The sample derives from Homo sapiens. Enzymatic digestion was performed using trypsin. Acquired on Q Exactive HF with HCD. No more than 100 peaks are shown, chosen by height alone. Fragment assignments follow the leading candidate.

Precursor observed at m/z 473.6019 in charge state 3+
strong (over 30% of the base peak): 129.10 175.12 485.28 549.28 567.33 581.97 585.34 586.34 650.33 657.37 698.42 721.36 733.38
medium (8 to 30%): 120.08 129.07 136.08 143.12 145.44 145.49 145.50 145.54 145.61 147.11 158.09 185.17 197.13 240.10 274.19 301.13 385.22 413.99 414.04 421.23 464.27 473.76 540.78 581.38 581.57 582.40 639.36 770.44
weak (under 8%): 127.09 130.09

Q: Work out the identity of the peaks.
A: y1 +R at 175.12, y2 +V at 274.19, y3 +M[Oxidation] at 421.23, y4 +Q at 549.28, y5 +T at 650.33, y6 +A at 721.36, b3 +KQQ at 385.22, b5 +IS at 585.34, b6 +L at 698.42, y1-NH3 at 158.09, y4-CH4SO at 485.28, y5-CH4SO at 586.34, b2-H2O 2+ at 120.08, b5-H2O at 567.33

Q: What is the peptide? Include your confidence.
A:
* KQQISLATQM[Oxidation]VR | confident, 99%

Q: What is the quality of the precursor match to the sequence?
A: The calculated m/z is 473.5977, so the error is +9.0 ppm.

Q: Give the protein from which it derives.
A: T-complex protein 1 subunit epsilon (CCT5, P48643), residues 514 to 525.

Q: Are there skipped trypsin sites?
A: The sequence shows 1: after K1.